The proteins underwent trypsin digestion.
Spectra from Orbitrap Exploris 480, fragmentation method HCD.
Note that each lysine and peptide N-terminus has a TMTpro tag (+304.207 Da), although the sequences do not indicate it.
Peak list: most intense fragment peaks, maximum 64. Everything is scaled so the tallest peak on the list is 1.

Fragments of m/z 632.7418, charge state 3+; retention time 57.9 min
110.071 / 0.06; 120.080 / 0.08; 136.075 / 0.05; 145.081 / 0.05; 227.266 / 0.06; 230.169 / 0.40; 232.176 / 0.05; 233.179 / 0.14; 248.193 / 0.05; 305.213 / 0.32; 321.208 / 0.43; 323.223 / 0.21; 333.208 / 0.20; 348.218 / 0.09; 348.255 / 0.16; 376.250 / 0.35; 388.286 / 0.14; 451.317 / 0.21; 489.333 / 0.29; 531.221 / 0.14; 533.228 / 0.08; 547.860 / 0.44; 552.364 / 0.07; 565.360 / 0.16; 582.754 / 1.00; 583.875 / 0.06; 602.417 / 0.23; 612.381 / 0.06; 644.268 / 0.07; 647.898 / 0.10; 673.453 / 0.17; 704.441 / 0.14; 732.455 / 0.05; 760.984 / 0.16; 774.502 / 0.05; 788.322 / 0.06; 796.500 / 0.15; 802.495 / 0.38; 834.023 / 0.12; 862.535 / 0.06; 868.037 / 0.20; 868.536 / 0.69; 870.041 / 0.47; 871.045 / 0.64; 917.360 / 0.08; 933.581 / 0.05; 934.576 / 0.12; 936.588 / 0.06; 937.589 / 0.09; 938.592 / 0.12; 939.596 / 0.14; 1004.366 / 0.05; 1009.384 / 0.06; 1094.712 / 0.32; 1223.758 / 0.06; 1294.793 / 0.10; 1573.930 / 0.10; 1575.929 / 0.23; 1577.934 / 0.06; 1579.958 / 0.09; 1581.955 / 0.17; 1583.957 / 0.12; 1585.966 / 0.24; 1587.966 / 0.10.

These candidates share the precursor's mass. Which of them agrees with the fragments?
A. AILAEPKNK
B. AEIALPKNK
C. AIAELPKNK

A, i.e. AILAEPKNK.

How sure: 99%
Peaks accounted for:
ion	m/z
intact tag	305.213
a1	348.255
b1	376.250
y1	451.317
b2	489.333
y4^2	547.860
y2	565.360
b3	602.417
y5^2	612.381
y6^2	647.898
b4	673.453
y7^2	704.441
y8^2	760.984
a5	774.502
b5	802.495
y4	1094.712
y5	1223.758
y6	1294.793